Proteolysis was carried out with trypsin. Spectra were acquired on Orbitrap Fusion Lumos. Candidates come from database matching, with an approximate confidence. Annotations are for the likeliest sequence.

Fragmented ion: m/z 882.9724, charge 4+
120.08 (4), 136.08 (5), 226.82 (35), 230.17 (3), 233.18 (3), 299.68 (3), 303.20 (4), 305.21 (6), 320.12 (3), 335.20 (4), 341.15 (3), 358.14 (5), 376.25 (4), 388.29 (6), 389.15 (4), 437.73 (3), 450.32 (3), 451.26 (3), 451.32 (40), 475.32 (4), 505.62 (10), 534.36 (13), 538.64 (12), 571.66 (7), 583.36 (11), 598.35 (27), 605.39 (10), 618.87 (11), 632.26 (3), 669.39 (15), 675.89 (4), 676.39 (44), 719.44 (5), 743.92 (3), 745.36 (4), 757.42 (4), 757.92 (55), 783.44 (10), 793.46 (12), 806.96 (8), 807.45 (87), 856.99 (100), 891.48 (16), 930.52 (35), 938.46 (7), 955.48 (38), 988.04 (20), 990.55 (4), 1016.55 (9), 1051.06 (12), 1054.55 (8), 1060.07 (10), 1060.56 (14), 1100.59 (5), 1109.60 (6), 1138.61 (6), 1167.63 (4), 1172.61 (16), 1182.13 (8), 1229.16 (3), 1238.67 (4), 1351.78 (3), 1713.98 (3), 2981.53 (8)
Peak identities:
451.32 → y1 +K(+304.21)
598.35 → y2 +M(+15.99)
299.68 → y2++
669.39 → y3 +A
335.20 → y3++
783.44 → y4 +N
955.48 → y6 +GD
1054.55 → y7 +V
1167.63 → y8 +L
376.25 → b1 +(+304.21)-A
475.32 → b2 +V
583.36 → b5++ +EEK(+304.21)
618.87 → b6++ +A
1351.78 → b7 +D
676.39 → b7++
757.92 → b8++ +Y
807.45 → b9++ +V
856.99 → b10++ +V
930.52 → b11++ +F
988.04 → b12++ +N(+0.98)
1016.55 → b13++ +G
1060.07 → b14++ +S
1109.60 → b15++ +V
534.36 → y2-CH4SO
605.39 → y3-CH4SO
303.20 → y3-CH4SO++
719.44 → y4-CH4SO
891.48 → y6-CH4SO
938.46 → y6-NH3
990.55 → y7-CH4SO
1051.06 → b14-H2O++
1100.59 → b15-H2O++
1172.61 → b17-H2O++
1229.16 → b18-H2O++
320.12 → internal-FN(+0.98)G
358.14 → internal-GDNA
120.08 → Imm-F
136.08 → Imm-Y
305.21 → cleaved tag
1060.56 → b14++ isotope
Match: (+304.21)-AVEEK(+304.21)ADYVVFN(+0.98)GSVGSLVGDNAM(+15.99)K(+304.21)
Confidence in the match: 99%
Formula: C137[13C]21H253N31[15N]6O50S
Backbone bonds with an ion: 20 of 24
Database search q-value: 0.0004
Residues whose order the peaks leave open: E3-K5, G16-S17, G20-D21